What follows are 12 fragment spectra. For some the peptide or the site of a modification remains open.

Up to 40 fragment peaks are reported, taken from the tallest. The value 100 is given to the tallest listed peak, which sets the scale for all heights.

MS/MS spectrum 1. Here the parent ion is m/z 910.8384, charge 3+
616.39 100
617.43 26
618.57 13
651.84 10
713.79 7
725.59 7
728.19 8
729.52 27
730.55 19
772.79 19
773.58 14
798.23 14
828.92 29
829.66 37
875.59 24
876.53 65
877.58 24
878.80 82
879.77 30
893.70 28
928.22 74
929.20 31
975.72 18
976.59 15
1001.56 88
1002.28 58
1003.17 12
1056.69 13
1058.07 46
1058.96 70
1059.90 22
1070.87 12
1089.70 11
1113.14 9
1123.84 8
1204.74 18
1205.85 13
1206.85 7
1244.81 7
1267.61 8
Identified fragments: -
Possible peptides: no peptide assigned

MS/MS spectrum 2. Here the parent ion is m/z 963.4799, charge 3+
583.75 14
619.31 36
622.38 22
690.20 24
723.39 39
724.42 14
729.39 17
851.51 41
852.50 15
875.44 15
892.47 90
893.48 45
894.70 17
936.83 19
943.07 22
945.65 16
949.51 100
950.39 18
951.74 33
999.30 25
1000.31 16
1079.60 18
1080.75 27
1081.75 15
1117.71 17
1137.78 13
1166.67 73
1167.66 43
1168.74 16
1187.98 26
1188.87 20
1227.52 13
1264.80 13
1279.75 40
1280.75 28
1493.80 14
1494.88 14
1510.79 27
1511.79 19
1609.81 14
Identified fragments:
949.51 y8-NH3
892.47 b7
1166.67 y10
893.48 b7 isotope
1167.66 y10 isotope
851.51 y7
1279.75 y11
723.39 y6
1280.75 y11 isotope
1510.79 b13
1080.75 y19²⁺
1187.98 y21²⁺
999.30 y18²⁺
690.20 y12²⁺
622.38 y5
1511.79 b13 isotope
950.39 y8-NH3 isotope
1079.60 y9
729.39 b6
1117.71 b10
852.50 y7 isotope
875.44 b7-NH3
1494.88 y13 isotope
1609.81 b14
724.42 y6 isotope
1493.80 y13
1264.80 b11
1227.52 b22²⁺
Possible peptides:
#1 [+43.0058]-VRTDITYPAGFMDVISIDKTGENFR 70%

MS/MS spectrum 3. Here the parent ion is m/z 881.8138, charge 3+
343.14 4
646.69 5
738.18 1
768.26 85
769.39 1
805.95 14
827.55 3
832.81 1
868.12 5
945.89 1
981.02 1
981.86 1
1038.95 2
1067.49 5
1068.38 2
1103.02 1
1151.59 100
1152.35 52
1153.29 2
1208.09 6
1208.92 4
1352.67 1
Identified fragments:
1151.59 y22²⁺
768.26 y14²⁺ or y22³⁺
805.95 y23³⁺
1208.09 y23²⁺
1067.49 y20²⁺
646.69 y12²⁺
343.14 b2
827.55 y8
1352.67 b12
Possible peptides:
#1 [+43.0058]-WLPAGDALLQMITIHLPSPVTAQK 40%

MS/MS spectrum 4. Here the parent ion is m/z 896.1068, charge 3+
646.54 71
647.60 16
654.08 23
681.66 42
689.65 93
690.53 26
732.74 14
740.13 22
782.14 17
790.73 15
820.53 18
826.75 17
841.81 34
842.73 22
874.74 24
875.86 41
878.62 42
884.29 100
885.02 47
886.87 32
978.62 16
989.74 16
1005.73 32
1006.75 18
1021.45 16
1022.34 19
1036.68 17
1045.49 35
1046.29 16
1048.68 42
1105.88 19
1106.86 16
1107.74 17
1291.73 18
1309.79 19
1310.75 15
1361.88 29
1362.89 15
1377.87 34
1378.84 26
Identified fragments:
689.65 y12²⁺
646.54 y6
1377.87 y12
841.81 b15²⁺
1005.73 y9
1378.84 y12 isotope
740.13 y13²⁺
1309.79 b12
1291.73 b12-H2O
1006.75 y9 isotope
1036.68 b9
1107.74 b10
1021.45 b18²⁺
647.60 y6 isotope
790.73 y14²⁺
1310.75 b12 isotope
Possible peptides:
#1 [+43.0058]-GHNGWVTQIATTPQFPDM[+15.9949]ILSASR 30%

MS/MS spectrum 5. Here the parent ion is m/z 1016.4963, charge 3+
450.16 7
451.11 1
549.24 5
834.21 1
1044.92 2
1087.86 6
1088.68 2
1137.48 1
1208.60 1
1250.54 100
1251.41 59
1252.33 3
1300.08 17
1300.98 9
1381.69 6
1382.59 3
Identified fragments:
1250.54 y22²⁺
1300.08 y23²⁺
450.16 b3
1087.86 y19²⁺
1381.69 y24²⁺
549.24 b4
451.11 b3 isotope
Possible peptides:
#1 [+57.0215]-DNYVPEVSALDQEIIEVDPDTKEMLK 35%

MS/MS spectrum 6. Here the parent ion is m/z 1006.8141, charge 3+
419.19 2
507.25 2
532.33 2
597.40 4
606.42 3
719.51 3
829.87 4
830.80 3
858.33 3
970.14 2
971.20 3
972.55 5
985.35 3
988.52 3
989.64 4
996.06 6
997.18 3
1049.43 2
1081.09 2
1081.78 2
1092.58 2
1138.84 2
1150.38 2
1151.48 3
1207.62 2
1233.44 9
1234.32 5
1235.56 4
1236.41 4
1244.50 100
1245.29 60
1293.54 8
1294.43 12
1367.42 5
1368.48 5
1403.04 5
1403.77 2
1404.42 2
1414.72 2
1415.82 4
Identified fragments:
1244.50 y22²⁺
972.55 y17²⁺
1367.42 y24²⁺
1403.04 y25²⁺
606.42 y6
719.51 y7
858.33 b8
532.33 b5
507.25 y5
1081.09 y19²⁺
1138.84 y20²⁺
Possible peptides:
#1 ITAFVPNDGC[+57.0215]LNFIEENDEVLVAGFGR with a sodium ion in place of a proton (+21.982 Da) (unlocalised) 40%

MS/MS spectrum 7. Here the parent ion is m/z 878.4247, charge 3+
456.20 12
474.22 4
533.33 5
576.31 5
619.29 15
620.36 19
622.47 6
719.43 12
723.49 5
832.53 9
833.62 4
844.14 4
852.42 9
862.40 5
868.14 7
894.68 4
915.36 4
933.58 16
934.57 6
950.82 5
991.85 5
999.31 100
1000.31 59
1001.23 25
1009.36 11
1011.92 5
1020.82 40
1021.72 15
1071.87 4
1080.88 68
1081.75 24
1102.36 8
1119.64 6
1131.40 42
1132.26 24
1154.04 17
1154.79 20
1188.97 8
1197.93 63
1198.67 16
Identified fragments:
999.31 y18²⁺
1080.88 y19²⁺
1131.40 y20²⁺
619.29 b5-H2O or b11-H2O²⁺
456.20 b4-H2O
1009.36 b9
622.47 y5
723.49 y6
862.40 b8
950.82 y17²⁺
474.22 b4
Possible peptides:
#1 [+43.0058]-TDITYPAGFMDVISIDKTGENFR 35%

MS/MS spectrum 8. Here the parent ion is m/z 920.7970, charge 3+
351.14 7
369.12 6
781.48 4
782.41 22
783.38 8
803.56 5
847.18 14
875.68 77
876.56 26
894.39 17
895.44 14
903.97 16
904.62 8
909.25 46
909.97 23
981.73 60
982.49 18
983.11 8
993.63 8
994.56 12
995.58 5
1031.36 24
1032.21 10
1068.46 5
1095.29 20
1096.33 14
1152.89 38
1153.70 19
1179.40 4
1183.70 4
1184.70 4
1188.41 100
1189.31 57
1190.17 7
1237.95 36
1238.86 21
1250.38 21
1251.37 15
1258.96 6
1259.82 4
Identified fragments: -
Possible peptides: none found

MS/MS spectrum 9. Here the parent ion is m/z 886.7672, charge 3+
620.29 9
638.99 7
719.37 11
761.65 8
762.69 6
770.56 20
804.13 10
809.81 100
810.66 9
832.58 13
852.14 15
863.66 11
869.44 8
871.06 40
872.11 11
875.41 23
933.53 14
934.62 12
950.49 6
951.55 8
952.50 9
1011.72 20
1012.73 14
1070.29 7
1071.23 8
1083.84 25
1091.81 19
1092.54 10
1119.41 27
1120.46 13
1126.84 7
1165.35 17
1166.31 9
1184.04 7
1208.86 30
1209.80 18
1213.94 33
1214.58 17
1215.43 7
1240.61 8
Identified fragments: -
Possible peptides: no confident match

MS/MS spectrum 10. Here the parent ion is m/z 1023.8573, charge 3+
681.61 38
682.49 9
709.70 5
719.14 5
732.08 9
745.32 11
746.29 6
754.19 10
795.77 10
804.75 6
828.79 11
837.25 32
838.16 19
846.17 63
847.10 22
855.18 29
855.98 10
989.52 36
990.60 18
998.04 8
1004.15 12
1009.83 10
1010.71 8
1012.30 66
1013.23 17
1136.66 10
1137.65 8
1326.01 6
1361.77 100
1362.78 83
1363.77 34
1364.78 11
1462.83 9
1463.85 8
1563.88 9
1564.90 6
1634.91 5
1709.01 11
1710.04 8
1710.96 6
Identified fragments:
1361.77 y12
1362.78 y12 isotope
846.17 b16-H2O²⁺
681.61 y12²⁺
989.52 y9
855.18 b16²⁺
990.60 y9 isotope
1709.01 b16
754.19 b14²⁺
1136.66 y10
795.77 b15-H2O²⁺
1462.83 y13
1563.88 y14
732.08 y13²⁺
1137.65 y10 isotope
1710.04 b16 isotope
1463.85 y13 isotope
804.75 b15²⁺
1564.90 y14 isotope
1326.01 b24²⁺
1634.91 y15
Possible peptides:
#1 [+43.0058]-GTLKGHNGWVTQIATTPQFPDMILSASR 30%

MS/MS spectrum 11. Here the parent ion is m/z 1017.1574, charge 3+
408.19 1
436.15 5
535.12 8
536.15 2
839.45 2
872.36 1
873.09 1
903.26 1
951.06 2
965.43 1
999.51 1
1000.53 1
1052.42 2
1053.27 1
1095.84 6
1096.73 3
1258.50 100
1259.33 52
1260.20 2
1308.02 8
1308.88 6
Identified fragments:
1258.50 y22²⁺
1308.02 y23²⁺
535.12 b4
1095.84 y19²⁺
436.15 b3
1052.42 y18²⁺
951.06 y16-H2O²⁺
Possible peptides:
#1 [+43.0058]-DNYVPEVSALDQEIIEVDPDTKEM[+15.9949]LK 35%

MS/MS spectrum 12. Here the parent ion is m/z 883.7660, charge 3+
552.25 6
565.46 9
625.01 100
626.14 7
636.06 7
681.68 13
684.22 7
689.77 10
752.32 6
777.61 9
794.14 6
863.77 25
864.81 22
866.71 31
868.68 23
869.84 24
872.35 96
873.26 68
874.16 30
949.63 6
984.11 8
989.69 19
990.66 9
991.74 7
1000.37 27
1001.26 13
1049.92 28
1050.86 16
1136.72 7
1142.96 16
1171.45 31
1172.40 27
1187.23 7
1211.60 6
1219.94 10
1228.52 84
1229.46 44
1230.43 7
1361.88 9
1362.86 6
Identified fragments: -
Possible peptides: unidentified

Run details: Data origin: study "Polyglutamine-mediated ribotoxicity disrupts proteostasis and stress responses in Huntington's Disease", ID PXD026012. The study covers Homo sapiens and Mus musculus. The proteins underwent trypsin digestion. Fragment tolerance: 0.5 m/z.